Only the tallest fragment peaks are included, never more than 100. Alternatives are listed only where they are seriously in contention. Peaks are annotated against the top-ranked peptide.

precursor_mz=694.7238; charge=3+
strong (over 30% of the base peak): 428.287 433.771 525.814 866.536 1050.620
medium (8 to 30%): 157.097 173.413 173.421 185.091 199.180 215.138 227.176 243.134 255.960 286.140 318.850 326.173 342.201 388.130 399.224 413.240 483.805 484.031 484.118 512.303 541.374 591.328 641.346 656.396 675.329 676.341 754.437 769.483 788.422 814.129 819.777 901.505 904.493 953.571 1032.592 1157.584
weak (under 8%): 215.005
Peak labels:
- 428.287: y4
- 541.374: y5 +I
- 656.396: y6 +D
- 769.483: y7 +L
- 866.536: y8 +P
- 433.771: y8^2
- 953.571: y9 +S
- 1050.620: y10 +P
- 525.814: y10^2
- 591.328: y11^2 +M
- 227.176: b2 +LL
- 342.201: b3 +D
- 413.240: b4 +A
- 512.303: b5 +V
- 754.437: b7 +IE
- 901.505: b8 +F
- 199.180: a2
- 157.097: int PS-28
- 185.091: int PS
- 215.138: int IE-28
- 243.134: int IE
- 286.140: int DAV
- 326.173: int PLD
- 399.224: int LDAV
Call: LLDAVIEFMPSPLDIPAIK
ID confidence: very high, 99%
Also possible: none
Elemental formula: C98H160N20O27S; Precursor mass error: +0.6 ppm; Share of listed intensity explained: 74%; Bond coverage: 13 of 18; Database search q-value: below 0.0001; Protein's organism: Enterocloster citroniae; Observed mass: 2081.150 Da; Order not fixed by the main ion series: I6-E7, P16-K19

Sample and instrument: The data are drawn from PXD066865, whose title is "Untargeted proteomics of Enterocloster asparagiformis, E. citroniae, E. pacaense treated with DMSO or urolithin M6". Conditions of this sample: material: cell lysate; treatment: vehicle (DMSO); time: 4 h. The protease used was trypsin. Recorded on Orbitrap Fusion.